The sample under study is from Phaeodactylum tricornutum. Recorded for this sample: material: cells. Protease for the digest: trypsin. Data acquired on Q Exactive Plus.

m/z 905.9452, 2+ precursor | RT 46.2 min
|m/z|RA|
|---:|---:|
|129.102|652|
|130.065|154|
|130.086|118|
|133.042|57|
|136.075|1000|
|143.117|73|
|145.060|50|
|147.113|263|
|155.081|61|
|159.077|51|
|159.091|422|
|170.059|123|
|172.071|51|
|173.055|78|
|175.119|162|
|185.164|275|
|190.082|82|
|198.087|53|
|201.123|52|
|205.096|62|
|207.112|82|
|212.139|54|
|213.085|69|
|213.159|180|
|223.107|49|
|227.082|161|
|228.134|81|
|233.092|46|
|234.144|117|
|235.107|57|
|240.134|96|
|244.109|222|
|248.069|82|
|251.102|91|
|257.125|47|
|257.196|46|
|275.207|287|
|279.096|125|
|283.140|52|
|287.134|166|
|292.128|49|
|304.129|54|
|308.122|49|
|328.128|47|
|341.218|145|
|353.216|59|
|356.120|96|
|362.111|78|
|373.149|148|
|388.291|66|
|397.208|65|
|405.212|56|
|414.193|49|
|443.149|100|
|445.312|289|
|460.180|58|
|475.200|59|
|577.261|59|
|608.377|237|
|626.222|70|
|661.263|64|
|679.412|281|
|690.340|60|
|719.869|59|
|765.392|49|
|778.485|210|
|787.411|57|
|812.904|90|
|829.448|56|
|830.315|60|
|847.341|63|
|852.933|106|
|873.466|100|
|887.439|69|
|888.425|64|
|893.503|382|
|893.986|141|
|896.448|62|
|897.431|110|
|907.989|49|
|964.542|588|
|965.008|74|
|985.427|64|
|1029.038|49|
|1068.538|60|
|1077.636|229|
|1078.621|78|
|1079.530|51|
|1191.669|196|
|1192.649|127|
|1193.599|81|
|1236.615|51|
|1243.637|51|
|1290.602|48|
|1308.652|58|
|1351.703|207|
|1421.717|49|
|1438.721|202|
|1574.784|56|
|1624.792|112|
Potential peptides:
#1 WGESC(cam)NLADVAYGIKK: 0.99
Elemental formula: C80H123N21O25S; Calculated mass: 1809.8720 Da; Precursor mass error: +2.1 ppm; Cleavages seen: 15 of 15; Residues whose order the peaks leave open: none
What each peak is:
129.102 y1-H2O
130.086 y1-NH3
133.042 immonium C(cam)
136.075 immonium Y
147.113 y1
159.091 immonium W
207.112 internal AY-CO
228.134 internal NL
235.107 internal AY
244.109 b2
248.069 internal SC(cam)
257.196 y2-H2O
275.207 y2
292.128 internal AYG
362.111 internal SC(cam)N
373.149 b3
388.291 y3
405.212 internal AYGI
445.312 y4
460.180 b4
608.377 y5
679.412 y6
719.869 y13++
778.485 y7
812.904 y15++
830.315 b7-NH3
847.341 b7
893.503 y8
897.431 p-NH3++
964.542 y9
1077.636 y10
1191.669 y11
1351.703 y12
1421.717 y13-NH3
1438.721 y13
1624.792 y15